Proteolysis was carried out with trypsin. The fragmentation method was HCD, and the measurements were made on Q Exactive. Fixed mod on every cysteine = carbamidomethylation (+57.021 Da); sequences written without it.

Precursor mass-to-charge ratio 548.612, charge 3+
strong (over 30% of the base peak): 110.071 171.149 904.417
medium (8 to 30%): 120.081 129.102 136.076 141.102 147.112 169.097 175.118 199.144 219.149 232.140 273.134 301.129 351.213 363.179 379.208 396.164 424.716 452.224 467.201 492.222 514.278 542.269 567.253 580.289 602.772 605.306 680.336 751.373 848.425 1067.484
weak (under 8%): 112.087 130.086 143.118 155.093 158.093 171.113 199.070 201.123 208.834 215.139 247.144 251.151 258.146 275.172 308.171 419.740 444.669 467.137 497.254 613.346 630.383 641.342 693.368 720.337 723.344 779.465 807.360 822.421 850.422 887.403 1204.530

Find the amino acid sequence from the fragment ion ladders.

Converting the precursor at m/z 548.612 (3+) to neutral mass gives 1642.814 Da.

y ladder, read from the C-terminal end, beginning with water plus a proton (19.018):
y1 175.118: +156.100 = R
y2 232.140: +57.022 = G
y3 363.179: +131.039 = M
y4 492.222: +129.043 = E
y5 605.306: +113.084 = L/I
y6 720.337: +115.031 = D
y7 807.360: +87.023 = S
y8 904.417: +97.057 = P
y9 1067.484: +163.067 = Y
y10 1204.530: +137.046 = H
Final y -> MH+: 439.29 = a stretch that the mass alone does not identify

That gives <gap 439.29>HYPSDLEMGR; these steps do not settle the rest. Each L may be isoleucine.

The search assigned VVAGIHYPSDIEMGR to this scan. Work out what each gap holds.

- VVAGI: calculated 439.279, observed 439.29
The peptide's calculated mass is 1642.814 Da.

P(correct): 99%
Fragment matches: y8 at 904.417 | a2 at 171.149 | imm H at 110.071 | y9 at 1067.484 | internal AGIH at 379.208 | b2 at 199.144 | y5 at 605.306 | internal HY at 301.129 | internal HY-CO at 273.134 | y1 at 175.118 | imm Y at 136.076 | y3 at 363.179 | y4 at 492.222 | y10(2+) at 602.772 | y2 at 232.140 | internal GIH at 308.171 | y13(2+) at 723.344 | y1-NH3 at 158.093 | y7 at 807.360 | y10 at 1204.530 | imm R-NH3 at 112.087 | y6 at 720.337 | internal IH at 251.151 | internal VA at 171.113 | internal VA-CO at 143.118